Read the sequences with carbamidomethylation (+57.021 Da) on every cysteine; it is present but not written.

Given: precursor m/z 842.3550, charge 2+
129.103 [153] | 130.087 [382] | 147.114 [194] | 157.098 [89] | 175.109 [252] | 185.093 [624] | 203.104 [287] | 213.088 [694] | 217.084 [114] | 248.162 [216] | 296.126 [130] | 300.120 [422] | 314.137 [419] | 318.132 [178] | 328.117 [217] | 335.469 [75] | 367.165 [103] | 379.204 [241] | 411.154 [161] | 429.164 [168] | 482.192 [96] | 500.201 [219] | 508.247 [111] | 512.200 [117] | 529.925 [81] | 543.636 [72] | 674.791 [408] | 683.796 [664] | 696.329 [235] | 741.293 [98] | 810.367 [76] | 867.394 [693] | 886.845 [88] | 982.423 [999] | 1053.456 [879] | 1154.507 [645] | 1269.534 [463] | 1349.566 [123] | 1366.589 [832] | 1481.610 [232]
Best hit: TTDPDTAN(deam)GNSTEMTK 99%
Monoisotopic mass: 1682.6941 Da
Bond coverage: 13 of 15
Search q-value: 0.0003
Protein: Eukaryotic translation initiation factor 4 gamma 3 isoform X1 (LOC113495640, A0A7E5VPR5)
Location: 743-758
Order not fixed by the main ion series: S11-T12
Peaks accounted for:
129.10  y1-H2O
130.09  y1-NH3
147.11  y1
175.11  a2
185.09  b2-H2O
203.10  b2
213.09  DP internal
217.08  TD internal
248.16  y2
296.13  TDP-H2O internal
300.12  b3-H2O
314.14  TDP internal
318.13  b3
328.12  DPD internal
379.20  y3
429.16  TDPD internal
500.20  PDTAN(deam) internal
508.25  y4
512.20  b5-H2O
674.79  y13-H2O^2+
683.80  y13^2+
696.33  y6
810.37  y7
867.39  y8
982.42  y9
1053.46  y10
1154.51  y11
1269.53  y12
1349.57  y13-NH3
1366.59  y13
1481.61  y14

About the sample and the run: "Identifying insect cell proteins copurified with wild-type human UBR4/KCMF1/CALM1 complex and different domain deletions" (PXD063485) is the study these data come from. Sample source (organism): Trichoplusia ni. Conditions of this sample: strain: High Five cells; material: purified recombinant human UBR4/KCMF1/CALM1 complex with copurified insect proteins; extract: HisTrap affinity and size-exclusion purification. The proteins were cleaved with trypsin. MS2 spectra: HCD, acquired on Orbitrap Exploris 480.